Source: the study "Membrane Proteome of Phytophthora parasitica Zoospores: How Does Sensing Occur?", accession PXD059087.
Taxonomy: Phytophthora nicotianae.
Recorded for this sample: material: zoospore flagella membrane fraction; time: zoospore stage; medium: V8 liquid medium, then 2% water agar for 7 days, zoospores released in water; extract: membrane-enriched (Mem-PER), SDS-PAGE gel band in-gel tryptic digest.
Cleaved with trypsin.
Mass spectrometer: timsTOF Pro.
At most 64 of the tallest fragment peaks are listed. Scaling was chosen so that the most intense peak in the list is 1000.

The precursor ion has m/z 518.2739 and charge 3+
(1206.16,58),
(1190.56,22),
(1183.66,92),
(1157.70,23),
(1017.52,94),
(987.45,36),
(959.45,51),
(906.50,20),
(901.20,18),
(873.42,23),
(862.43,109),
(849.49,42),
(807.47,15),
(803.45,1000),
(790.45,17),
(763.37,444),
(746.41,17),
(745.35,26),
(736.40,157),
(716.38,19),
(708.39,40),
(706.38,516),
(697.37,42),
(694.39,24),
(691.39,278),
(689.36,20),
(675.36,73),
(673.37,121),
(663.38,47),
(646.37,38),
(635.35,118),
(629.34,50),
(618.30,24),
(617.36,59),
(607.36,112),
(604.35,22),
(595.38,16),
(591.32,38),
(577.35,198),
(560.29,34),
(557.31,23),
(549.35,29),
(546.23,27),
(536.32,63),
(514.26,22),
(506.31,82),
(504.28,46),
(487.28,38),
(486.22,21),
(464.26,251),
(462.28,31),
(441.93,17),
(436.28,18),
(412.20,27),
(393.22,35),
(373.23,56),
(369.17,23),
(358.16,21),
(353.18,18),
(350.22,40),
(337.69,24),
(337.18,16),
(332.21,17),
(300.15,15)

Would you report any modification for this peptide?
None.

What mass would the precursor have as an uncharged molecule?
A neutral mass of 1551.800 Da follows from (m/z − 1.00728) × 3.

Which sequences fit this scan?
#1 HIVNLNVGDELAMK - fairly confident, 90%

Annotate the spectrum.
y7 763.37, b6 691.39, b4 464.26, b5 577.35, b6-H2O 673.37, y8 862.43, y9-NH3 959.45, b12-H2O++ 629.34, b3 350.22, y13++ 708.39, y5 591.32, y4 462.28, a5 549.35, y7-H2O 745.35, b6-NH3++ 337.69, b7 790.45, b3-H2O 332.21

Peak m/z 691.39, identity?
That peak, m/z 691.39, is b6: the first 6 residues (HIVNLN), charge 1+.

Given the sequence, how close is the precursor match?
Calculation gives m/z 518.2766, hence an error of -5.2 ppm.

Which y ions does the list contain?
y4, y5, y7, y8 and y13.